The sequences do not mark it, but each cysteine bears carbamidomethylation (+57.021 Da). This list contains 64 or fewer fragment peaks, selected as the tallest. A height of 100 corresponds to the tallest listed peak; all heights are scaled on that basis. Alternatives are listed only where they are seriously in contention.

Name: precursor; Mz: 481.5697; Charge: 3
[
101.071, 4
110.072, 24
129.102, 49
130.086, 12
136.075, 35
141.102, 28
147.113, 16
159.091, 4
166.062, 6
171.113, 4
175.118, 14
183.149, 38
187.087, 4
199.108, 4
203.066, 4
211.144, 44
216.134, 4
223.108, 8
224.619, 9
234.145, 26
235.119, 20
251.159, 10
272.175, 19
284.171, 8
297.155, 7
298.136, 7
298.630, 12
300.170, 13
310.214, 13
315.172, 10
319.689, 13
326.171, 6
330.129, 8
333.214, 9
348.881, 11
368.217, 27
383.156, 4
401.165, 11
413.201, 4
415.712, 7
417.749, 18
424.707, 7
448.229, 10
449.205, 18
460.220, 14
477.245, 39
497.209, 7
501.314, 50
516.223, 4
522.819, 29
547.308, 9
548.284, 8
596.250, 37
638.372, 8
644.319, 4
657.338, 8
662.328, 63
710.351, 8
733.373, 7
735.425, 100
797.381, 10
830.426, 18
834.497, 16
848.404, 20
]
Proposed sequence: QSLHM[+15.9949]PADDVVSK
Posterior probability: 0.99
Alternative assignments: n/a
Modified residues: oxidation on M5; Chemical formula: C60H99N17O22S; Calculated monoisotopic mass: 1441.6871 Da; Precursor error: +0.1 ppm; Share of listed intensity explained: 27%; Backbone bonds with an ion: 6 of 12; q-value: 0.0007
Marked peaks:
ion	m/z
a1	101.071
H immonium	110.072
y1-H2O	129.102
y1-NH3	130.086
y1	147.113
y2-H2O	216.134
b4-H2O++	224.619
y2	234.145
b5-H2O++	298.136
b5-NH3++	298.630
int(DDV)	330.129
y3	333.214
int(ADDV)	401.165
y8++	415.712
b4-H2O	448.229
b9-H2O++	497.209
y5	547.308
b5-NH3	596.250
y6-H2O	644.319
y7	733.373
y8	830.426

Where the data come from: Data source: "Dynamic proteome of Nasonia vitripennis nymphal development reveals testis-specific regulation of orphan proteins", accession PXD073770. The sample material stems from Nasonia vitripennis. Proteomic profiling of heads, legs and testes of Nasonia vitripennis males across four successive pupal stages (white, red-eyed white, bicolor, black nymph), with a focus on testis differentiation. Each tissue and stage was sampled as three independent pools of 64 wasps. The proteins were cleaved with trypsin. Acquisition was done on Q Exactive HF.